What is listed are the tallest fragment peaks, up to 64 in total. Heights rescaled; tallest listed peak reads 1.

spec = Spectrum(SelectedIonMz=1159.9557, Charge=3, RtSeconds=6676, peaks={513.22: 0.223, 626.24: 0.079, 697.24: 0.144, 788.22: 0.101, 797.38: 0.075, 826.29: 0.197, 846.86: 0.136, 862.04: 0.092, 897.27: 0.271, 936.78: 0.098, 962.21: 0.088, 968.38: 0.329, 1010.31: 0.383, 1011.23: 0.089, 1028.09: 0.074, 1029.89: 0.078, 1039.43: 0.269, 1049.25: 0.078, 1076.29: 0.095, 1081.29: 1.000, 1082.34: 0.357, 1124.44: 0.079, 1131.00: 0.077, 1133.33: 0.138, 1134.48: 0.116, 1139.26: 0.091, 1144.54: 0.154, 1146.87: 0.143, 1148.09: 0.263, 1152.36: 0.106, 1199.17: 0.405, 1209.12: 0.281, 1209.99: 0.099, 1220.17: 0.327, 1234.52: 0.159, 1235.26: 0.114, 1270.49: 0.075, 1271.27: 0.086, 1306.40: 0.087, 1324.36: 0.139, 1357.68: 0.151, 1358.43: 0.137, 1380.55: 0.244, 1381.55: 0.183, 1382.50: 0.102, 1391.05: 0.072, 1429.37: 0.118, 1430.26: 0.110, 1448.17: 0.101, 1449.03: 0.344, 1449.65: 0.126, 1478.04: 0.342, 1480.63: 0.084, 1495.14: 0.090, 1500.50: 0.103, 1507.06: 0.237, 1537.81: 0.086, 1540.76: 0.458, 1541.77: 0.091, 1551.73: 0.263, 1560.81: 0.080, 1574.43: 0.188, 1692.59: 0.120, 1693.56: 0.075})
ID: (tmt)-SFFWNVAPGAESAVASFVTQLAAAEALHK(tmt)
Posterior probability: 99%
Backbone bonds with an ion: 15 of 28; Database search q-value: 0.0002
Matched peaks:
- 513.22: y2
- 626.24: y3
- 697.24: y4
- 826.29: y5
- 846.86: b14^2
- 897.27: y6
- 968.38: y7
- 1010.31: b6
- 1011.23: b6 iso1
- 1039.43: y8
- 1049.25: b18^2
- 1081.29: b7
- 1082.34: b7 iso1
- 1152.36: y9
- 1199.17: y22^2
- 1220.17: b21^2
- 1234.52: y23^2
- 1306.40: b10
- 1391.05: b25^2
- 1480.63: y12
- 1551.73: b28^2
- 1692.59: b14
- 1693.56: b14 iso1

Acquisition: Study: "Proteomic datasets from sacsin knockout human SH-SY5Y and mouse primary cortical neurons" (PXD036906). Sample origin: Mus musculus. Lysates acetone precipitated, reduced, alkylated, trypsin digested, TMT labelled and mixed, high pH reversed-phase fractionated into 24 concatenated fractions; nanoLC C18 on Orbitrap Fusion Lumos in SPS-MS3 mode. For digestion, trypsin was used. The data were collected using CID fragmentation. The fragment scans are low resolution (about ±0.5 m/z).